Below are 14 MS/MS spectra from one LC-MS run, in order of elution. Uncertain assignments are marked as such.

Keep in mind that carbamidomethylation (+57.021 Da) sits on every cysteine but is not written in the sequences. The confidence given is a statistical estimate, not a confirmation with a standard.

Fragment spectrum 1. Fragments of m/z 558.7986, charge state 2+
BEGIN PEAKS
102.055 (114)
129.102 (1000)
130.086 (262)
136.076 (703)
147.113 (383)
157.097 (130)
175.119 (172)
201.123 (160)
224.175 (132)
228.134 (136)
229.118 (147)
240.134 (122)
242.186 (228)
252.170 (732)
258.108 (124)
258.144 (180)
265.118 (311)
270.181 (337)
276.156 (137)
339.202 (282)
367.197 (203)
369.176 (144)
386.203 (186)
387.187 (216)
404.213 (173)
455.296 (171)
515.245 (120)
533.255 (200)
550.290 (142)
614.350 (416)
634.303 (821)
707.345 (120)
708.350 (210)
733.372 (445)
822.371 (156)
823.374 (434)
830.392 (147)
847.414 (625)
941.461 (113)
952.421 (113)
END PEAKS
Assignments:
147.113  y1+
276.156  y2+
404.213  y3+
533.255  y4+
634.303  y5+
733.372  y6+
847.414  y7+
157.097  b1+
270.181  b2+
130.086  y1-NH3+
258.144  y2-H2O+
386.203  y3-H2O+
387.187  y3-NH3+
515.245  y4-H2O+
830.392  y7-NH3+
252.170  b2-H2O+
129.102  a1+
242.186  a2+
550.290  precursor-NH3++
201.123  int VT
228.134  int LN
258.108  int EQ
102.055  Imm-E
Likeliest peptide: [+27.9949]-KLNVTEQEK (confidence 85%)
Mods: formylation on the N-terminus
Calculated monoisotopic mass: 1115.5823 Da
Share of listed intensity explained: 64%
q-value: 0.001

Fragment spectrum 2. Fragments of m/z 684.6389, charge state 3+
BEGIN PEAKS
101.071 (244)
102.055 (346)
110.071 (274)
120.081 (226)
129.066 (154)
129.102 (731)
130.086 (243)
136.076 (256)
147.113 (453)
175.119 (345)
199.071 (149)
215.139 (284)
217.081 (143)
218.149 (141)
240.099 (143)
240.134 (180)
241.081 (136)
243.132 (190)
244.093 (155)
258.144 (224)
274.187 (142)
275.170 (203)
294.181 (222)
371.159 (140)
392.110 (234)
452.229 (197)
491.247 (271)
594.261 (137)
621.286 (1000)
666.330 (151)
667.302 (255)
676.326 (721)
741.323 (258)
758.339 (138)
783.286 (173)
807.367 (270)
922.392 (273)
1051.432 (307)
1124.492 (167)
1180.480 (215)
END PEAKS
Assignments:
147.113  y1+
275.170  y2+
491.247  y4+
676.326  y6+
807.367  y7+
922.392  y8+
1051.432  y9+
1180.480  y10+
758.339  b7+
129.102  y1-H2O+
130.086  y1-NH3+
258.144  y2-NH3+
240.134  b2-NH3+
120.081  b2-H2O++
741.323  b7-NH3+
371.159  b7-NH3++
101.071  a1+
199.071  int SE-H2O
215.139  int LE-CO
217.081  int SE
243.132  int LE
102.055  Imm-E
Likeliest peptide: QKN[+0.9840]SGQNLEEDMGQSEQK as its M+1 isotope (confidence 40%); QKNSGQN[+0.9840]LEEDMGQSEQK as its M+1 isotope (confidence 35%); QKNSGQ[+0.9840]NLEEDMGQSEQK as its M+1 isotope (confidence 10%)

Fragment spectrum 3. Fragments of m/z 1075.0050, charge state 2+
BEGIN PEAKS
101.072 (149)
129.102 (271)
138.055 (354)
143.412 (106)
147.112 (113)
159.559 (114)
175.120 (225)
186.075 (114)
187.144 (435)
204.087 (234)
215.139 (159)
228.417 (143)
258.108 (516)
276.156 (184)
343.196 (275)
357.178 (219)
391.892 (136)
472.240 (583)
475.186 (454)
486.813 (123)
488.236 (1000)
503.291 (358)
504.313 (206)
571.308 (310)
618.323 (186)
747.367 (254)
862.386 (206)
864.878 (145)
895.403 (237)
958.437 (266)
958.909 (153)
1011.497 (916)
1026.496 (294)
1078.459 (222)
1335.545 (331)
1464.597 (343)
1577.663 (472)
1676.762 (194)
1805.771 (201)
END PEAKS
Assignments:
147.112  y1+
503.291  y4+
618.323  y5+
747.367  y6+
862.386  y7+
1078.459  y9+
1335.545  y11+
1464.597  y12+
1577.663  y13+
1676.762  y14+
1805.771  y15+
215.139  b2+
343.196  b3+
472.240  b4+
571.308  b5+
129.102  y1-H2O+
958.437  y16-H2O++
958.909  y16-NH3++
187.144  a2+
258.108  int QE
357.178  int QEV
101.072  Imm-Q
Likeliest peptide: TIQEVLEEQSEDEDREAK as its M+1 isotope (confidence 99%)
Mods: none
Calculated monoisotopic mass: 2146.9866 Da
Share of listed intensity explained: 56%
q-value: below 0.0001

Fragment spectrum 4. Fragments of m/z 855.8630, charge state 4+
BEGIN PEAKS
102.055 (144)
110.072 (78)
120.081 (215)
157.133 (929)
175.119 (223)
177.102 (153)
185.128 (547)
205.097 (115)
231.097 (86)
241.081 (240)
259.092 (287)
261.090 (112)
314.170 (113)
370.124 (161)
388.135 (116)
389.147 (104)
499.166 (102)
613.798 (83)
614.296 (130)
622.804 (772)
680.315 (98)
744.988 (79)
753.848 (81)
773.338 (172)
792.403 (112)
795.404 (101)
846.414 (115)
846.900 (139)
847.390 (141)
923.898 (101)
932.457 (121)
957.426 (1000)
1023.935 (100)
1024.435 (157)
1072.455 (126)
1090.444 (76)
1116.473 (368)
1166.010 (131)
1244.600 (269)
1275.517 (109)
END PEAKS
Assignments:
175.119  y1+
773.338  y6+
957.426  y8+
1072.455  y9+
923.898  y15++
1023.935  y17++
1116.473  y19++
1166.010  y20++
185.128  b2+
314.170  b3+
157.133  a2+
231.097  int EE-CO
241.081  int EE-H2O
259.092  int EE
261.090  int EM
370.124  int EEE-H2O
388.135  int EEE
389.147  int MEQ
102.055  Imm-E
110.072  Imm-H
1024.435  y17++ isotope
Likeliest peptide: ALEEEEMEQVGQAEHLEEEHDPSPEEQDR as its M+1 isotope (confidence 45%); ALEEEEMEQ[+0.9840]VGQAEHLEEEHDPSPEEQDR (confidence 35%)
Either deamidation, or the instrument picked a heavier isotope.

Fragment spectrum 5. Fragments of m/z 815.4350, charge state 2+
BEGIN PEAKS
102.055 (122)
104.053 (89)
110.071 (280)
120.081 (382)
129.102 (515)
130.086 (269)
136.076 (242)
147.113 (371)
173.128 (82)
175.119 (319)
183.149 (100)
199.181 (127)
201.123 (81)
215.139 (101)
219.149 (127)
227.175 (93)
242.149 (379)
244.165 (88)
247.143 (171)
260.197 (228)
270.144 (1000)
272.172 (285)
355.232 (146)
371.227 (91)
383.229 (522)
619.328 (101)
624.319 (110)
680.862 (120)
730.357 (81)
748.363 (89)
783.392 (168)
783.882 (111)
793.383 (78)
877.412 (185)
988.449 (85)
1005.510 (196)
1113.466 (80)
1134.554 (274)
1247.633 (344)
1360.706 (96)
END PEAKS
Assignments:
147.113  y1+
260.197  y2+
619.328  y5+
748.363  y6+
877.412  y7+
1005.510  y8+
1134.554  y9+
1247.633  y10+
624.319  y10++
1360.706  y11+
680.862  y11++
270.144  b2+
383.229  b3+
129.102  y1-H2O+
130.086  y1-NH3+
371.227  y3-H2O+
730.357  y6-H2O+
242.149  a2+
355.232  a3+
199.181  int II-CO
227.175  int II
102.055  Imm-E
Likeliest peptide: [+27.9949]-QIILEKEETEELK (confidence 90%)
Mods: formylation on the N-terminus
Calculated monoisotopic mass: 1628.8509 Da
Share of listed intensity explained: 66%
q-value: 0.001

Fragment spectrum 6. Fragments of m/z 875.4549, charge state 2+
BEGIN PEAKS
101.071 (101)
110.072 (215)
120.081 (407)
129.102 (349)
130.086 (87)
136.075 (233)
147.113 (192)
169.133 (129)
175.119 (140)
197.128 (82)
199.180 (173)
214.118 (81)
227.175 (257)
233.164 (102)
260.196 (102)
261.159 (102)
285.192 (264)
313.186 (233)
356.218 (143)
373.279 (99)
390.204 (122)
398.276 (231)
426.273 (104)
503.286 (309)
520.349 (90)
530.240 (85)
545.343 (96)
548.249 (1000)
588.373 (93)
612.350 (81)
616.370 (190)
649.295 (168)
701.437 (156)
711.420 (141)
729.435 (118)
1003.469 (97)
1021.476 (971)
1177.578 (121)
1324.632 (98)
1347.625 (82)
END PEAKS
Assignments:
147.113  y1+
548.249  y5+
649.295  y6+
1021.476  y10+
1177.578  y12+
1324.632  y13+
214.118  b2+
313.186  b3+
426.273  b4+
729.435  b7+
130.086  y1-NH3+
530.240  y5-H2O+
1003.469  y10-H2O+
612.350  b6-H2O+
711.420  b7-H2O+
129.102  a1+
285.192  a3+
398.276  a4+
701.437  a7+
169.133  int VP-CO
197.128  int VP
233.164  int LF-CO
261.159  int LF
120.081  Imm-F
Likeliest peptide: K[+27.9949]GVLFGVPGAFTPGCSK (confidence 55%); [+27.9949]-KGVLFGVPGAFTPGCSK (confidence 25%)
Same sequence; the site is what is uncertain.

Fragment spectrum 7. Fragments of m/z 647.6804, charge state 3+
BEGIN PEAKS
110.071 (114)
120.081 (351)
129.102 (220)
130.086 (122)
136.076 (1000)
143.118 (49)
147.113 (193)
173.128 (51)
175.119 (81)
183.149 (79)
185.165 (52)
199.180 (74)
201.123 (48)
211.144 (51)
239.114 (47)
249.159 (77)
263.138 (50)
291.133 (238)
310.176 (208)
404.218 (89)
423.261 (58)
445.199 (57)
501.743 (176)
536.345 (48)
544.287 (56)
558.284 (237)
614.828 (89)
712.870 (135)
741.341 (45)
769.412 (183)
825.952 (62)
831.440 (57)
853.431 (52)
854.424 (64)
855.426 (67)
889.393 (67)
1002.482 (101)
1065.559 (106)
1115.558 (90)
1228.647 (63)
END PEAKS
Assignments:
147.113  y1+
310.176  y2+
423.261  y3+
536.345  y4+
712.870  y11++
769.412  y12++
825.952  y13++
291.133  b2+
404.218  b3+
129.102  y1-H2O+
130.086  y1-NH3+
544.287  y9-H2O++
263.138  a2+
110.071  Imm-H
136.076  Imm-Y
Likeliest peptide: [+27.9949]-VYLLYRPGHYDILYK (confidence 80%)

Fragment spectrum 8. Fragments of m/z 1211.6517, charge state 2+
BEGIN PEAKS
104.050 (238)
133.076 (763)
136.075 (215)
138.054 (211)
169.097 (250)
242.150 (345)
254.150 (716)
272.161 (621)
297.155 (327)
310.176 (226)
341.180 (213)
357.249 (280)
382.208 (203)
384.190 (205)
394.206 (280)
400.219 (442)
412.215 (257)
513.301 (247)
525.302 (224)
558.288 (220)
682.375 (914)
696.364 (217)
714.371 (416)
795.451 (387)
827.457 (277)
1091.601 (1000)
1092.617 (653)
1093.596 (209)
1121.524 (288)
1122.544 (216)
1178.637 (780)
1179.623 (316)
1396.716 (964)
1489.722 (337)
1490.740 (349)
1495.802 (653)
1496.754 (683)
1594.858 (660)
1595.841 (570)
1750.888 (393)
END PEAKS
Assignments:
310.176  y2+
682.375  y6+
795.451  y7+
1091.601  y10+
1178.637  y11+
1396.716  y13+
1495.802  y14+
1594.858  y15+
272.161  b3+
513.301  b5+
827.457  b9+
254.150  b3-H2O+
169.097  int PA
242.150  int LQ
297.155  int PAQ
384.190  int SPAQ
400.219  int SALQ
104.050  Imm-M
136.075  Imm-Y
Likeliest peptide: ISALQSAGVVVSMSPAQLGTTIYK as its M+1 isotope (confidence 85%)
Mods: none
Calculated monoisotopic mass: 2420.2985 Da
Share of listed intensity explained: 56%

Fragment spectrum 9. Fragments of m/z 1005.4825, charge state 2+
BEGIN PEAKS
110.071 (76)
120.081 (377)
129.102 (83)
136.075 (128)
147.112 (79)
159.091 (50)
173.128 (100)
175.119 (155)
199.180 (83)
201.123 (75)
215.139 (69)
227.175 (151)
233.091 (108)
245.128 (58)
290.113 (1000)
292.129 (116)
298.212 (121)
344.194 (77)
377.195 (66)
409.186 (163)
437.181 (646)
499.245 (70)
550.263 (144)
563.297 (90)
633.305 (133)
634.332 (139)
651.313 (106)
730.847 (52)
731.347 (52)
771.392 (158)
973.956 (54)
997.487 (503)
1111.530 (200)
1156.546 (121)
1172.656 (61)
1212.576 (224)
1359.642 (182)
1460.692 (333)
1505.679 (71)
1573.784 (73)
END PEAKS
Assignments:
175.119  y1+
377.195  y3+
563.297  y5+
634.332  y6+
771.392  y7+
997.487  y9+
499.245  y9++
1111.530  y10+
1212.576  y11+
1359.642  y12+
1460.692  y13+
730.847  y13++
1573.784  y14+
233.091  b2+
290.113  b3+
437.181  b4+
550.263  b5+
651.313  b6+
633.305  b6-H2O+
409.186  a4+
215.139  int IT
110.071  Imm-H
120.081  Imm-F
731.347  y13++ isotope
Likeliest peptide: [+27.9949]-GFGFITFTNPEHASVAMR (confidence 90%)
Mods: formylation on the N-terminus
Calculated monoisotopic mass: 2008.9465 Da
Share of listed intensity explained: 78%
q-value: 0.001

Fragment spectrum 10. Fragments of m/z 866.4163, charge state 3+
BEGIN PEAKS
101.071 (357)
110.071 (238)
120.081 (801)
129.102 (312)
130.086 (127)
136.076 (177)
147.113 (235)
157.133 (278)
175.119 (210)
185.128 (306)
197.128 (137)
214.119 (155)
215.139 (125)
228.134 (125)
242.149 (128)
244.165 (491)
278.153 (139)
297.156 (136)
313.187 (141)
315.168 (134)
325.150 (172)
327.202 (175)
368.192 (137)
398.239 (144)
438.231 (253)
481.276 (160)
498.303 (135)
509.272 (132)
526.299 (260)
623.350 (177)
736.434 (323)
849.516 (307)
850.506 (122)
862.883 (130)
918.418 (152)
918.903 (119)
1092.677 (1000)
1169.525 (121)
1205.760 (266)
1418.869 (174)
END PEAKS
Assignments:
147.113  y1+
278.153  y2+
1169.525  y9+
862.883  y14++
185.128  b2+
129.102  y1-H2O+
130.086  y1-NH3+
368.192  b4-H2O+
481.276  b5-H2O+
157.133  a2+
297.156  int NSL-H2O
315.168  int NSL
101.071  Imm-Q
110.071  Imm-H
120.081  Imm-F
Likeliest peptide: IANSLFVQN[+0.9840]GFHVNEEFLQMMK (confidence 50%)

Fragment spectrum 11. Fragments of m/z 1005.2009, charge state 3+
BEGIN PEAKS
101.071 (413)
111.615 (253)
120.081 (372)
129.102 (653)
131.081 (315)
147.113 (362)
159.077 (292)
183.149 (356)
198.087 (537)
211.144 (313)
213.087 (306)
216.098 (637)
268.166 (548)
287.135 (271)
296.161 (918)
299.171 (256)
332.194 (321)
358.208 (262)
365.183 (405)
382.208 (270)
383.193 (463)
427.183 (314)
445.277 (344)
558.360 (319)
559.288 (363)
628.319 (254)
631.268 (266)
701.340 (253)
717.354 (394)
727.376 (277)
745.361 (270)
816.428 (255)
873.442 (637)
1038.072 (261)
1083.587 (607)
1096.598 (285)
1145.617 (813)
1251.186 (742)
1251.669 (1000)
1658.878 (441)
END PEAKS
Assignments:
147.113  y1+
131.081  y2++
358.208  y3+
717.354  y7+
816.428  y8+
873.442  y9+
1083.587  y11+
559.288  b5+
745.361  b6+
129.102  y1-H2O+
268.166  b3-CH4SO+
382.208  b4-CH4SO+
299.171  int ALN
Likeliest peptide: M[+15.9949]ALNLWPVPHGLEDLLNPIGVTGSNPNK as its M+1 isotope (confidence 85%)
Mods: oxidation on M1
Calculated monoisotopic mass: 3011.5539 Da
Share of listed intensity explained: 31%
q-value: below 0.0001

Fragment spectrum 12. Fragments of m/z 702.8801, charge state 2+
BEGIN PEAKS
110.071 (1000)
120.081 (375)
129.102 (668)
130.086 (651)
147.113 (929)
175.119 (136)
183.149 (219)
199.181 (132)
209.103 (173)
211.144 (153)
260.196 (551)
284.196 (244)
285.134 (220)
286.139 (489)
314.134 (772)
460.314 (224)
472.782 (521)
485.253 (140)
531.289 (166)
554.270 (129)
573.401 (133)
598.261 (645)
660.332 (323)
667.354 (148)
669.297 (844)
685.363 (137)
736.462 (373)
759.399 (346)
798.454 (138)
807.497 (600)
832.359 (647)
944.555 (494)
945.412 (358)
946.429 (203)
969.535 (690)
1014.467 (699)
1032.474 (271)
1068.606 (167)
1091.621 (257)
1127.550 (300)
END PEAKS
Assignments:
147.113  y1+
260.196  y2+
460.314  y4+
573.401  y5+
736.462  y6+
807.497  y7+
944.555  y8+
472.782  y8++
1091.621  y9+
314.134  b3+
598.261  b5+
669.297  b6+
832.359  b7+
1032.474  b9+
129.102  y1-H2O+
130.086  y1-NH3+
1014.467  b9-H2O+
1127.550  b10-H2O+
286.139  a3+
209.103  int HA
285.134  int FH
485.253  int HAYL
110.071  Imm-H
120.081  Imm-F
Likeliest peptide: [+27.9949]-ADVFHAYLSLLK (confidence 85%)
Mods: formylation on the N-terminus
Calculated monoisotopic mass: 1403.7449 Da
Share of listed intensity explained: 76%
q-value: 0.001

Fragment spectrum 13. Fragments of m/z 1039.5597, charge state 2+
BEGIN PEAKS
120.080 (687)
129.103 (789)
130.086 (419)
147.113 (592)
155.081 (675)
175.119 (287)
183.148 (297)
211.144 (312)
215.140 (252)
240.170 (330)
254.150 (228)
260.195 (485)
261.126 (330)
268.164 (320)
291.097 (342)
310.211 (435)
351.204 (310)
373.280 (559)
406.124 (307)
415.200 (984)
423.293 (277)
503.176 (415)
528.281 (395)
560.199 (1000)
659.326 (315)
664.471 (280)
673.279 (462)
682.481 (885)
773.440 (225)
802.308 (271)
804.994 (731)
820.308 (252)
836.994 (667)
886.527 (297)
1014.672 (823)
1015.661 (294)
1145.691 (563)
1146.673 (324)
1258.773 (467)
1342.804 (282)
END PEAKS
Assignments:
147.113  y1+
260.195  y2+
373.280  y3+
682.481  y6+
1014.672  y9+
1145.691  y10+
1258.773  y11+
836.994  y15++
291.097  b2+
406.124  b3+
503.176  b4+
560.199  b5+
673.279  b6+
820.308  b7+
129.103  y1-H2O+
130.086  y1-NH3+
804.994  y15-CH4SO++
802.308  b7-H2O+
155.081  int PG
183.148  int PL-CO
211.144  int PL
261.126  int LM[+15.9949]
268.164  int PGL
310.211  int PLV
415.200  int PGLM[+15.9949]
423.293  int PLVL
528.281  int PGLM[+15.9949]L
659.326  int PGLM[+15.9949]LM
120.080  Imm-F
Likeliest peptide: [+27.9949]-FDDPGLM[+15.9949]LMGFKPLVLLK (confidence 90%)
Mods: formylation on the N-terminus and oxidation on M7
Calculated monoisotopic mass: 2077.0992 Da
Share of listed intensity explained: 83%
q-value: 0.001

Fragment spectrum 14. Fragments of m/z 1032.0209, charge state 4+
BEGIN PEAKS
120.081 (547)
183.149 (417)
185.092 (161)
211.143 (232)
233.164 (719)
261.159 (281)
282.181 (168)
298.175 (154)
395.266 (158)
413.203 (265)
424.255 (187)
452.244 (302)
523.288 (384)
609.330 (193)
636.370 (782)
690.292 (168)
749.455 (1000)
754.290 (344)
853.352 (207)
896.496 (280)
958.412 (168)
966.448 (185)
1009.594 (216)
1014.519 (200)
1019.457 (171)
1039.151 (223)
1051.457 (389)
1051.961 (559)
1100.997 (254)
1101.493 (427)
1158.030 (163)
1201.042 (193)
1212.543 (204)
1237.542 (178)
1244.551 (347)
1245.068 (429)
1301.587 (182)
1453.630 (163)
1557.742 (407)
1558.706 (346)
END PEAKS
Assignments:
754.290  y6+
853.352  y7+
966.448  y8+
1237.542  y11+
958.412  y17++
1051.457  y18++
1100.997  y19++
1201.042  y21++
1244.551  y22++
1557.742  y28++
261.159  b2+
1009.594  b10+
690.292  y6-CH4SO+
1019.457  y18-CH4SO++
233.164  a2+
282.181  int PIA
298.175  int LPS
395.266  int PIAL
413.203  int PLSD
452.244  int PSGPI
120.081  Imm-F
1051.961  y18++ isotope
1101.493  y19++ isotope
Likeliest peptide: FLPSGPIALLPLSDTLSSLVWSTSHEHAAELVSM[+15.9949]DEEK as its M+2 isotope (confidence 90%)
Mods: oxidation on M34
Calculated monoisotopic mass: 4122.0507 Da
Share of listed intensity explained: 55%
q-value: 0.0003

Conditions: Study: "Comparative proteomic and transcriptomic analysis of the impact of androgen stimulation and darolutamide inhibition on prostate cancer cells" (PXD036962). Sample: Homo sapiens. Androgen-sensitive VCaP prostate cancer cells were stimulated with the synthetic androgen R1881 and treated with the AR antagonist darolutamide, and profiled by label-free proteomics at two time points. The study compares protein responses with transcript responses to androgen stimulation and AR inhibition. Proteolysis: trypsin. Acquisition: HCD on Q Exactive Plus.